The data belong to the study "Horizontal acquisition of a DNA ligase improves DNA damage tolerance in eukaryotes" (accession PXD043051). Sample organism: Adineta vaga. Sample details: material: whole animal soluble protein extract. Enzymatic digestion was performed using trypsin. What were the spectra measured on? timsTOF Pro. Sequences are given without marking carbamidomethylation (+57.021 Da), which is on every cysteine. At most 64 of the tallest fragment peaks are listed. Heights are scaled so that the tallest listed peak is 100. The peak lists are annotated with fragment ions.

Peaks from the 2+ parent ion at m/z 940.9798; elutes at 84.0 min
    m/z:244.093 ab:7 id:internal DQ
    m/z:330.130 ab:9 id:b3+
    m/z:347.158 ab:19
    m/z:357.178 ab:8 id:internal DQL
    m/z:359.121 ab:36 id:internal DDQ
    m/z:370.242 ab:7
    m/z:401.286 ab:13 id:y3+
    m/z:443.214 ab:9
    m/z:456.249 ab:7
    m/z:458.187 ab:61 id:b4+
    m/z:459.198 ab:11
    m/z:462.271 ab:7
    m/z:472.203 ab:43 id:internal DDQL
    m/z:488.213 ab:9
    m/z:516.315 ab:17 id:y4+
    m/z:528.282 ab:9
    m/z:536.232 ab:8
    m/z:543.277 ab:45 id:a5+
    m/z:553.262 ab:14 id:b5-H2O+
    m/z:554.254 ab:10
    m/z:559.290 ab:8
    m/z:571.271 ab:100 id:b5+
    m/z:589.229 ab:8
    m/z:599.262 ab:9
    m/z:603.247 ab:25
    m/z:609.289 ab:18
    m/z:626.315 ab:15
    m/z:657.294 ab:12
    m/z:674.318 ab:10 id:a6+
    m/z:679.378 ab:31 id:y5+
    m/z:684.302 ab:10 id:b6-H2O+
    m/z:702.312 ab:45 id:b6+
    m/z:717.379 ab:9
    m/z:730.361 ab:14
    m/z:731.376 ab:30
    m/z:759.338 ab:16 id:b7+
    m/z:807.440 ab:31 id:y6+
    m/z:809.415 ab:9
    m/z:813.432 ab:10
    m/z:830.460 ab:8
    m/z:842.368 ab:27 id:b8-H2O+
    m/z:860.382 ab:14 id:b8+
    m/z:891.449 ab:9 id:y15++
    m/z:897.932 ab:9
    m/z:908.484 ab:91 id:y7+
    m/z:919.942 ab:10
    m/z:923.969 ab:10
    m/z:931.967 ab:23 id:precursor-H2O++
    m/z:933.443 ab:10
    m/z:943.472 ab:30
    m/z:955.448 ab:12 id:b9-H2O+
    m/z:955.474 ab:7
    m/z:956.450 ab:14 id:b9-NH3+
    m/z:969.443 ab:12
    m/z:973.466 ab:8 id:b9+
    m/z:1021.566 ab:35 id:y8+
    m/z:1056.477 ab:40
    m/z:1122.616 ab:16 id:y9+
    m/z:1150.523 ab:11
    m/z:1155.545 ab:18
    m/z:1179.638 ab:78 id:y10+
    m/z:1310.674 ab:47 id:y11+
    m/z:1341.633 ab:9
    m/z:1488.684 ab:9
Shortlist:
1. VDDQLMGTITQYDILR - almost certain
Chemical formula: C81H133N21O28S | Calculated monoisotopic mass: 1879.9350 Da | Precursor mass error: +5.4 ppm | Intensity explained: 66% | Order taken from the database: I14-R16